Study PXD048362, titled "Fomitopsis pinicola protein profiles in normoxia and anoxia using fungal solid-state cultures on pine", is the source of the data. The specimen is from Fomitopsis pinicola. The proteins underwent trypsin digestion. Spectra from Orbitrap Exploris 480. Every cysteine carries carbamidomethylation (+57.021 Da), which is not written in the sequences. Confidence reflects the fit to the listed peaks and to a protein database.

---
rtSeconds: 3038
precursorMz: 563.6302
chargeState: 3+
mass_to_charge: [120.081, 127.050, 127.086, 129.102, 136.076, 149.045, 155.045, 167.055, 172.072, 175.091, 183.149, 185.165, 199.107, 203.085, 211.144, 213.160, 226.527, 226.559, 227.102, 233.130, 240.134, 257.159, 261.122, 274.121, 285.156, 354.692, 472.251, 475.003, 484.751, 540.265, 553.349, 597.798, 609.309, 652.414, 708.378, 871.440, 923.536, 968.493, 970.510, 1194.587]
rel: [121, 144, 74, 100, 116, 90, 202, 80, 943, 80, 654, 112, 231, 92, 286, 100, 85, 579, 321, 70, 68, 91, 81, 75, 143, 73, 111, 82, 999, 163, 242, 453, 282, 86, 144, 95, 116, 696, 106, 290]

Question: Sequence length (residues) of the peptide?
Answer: It has 15 residues.

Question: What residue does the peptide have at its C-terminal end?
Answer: R, arginine.

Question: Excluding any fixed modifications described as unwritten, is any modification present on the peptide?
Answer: None to report.

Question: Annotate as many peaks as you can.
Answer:
Imm-Y: 136.076
b2-NH3: 155.045
b2: 172.072
int. LP-CO: 183.149
int. PE-CO: 199.107
int. LP: 211.144
int. PE: 227.102
int. PY-CO: 233.130
a3: 257.159
int. PY: 261.122
b3: 285.156
y6++: 354.692
y4: 472.251
y8++: 484.751
y9-H2O++: 540.265
y10++: 597.798
y5: 609.309
y6: 708.378
y7: 871.440
y8: 968.493
y10: 1194.587

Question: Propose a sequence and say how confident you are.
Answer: GNLPLPEPYVHEAPR, almost certain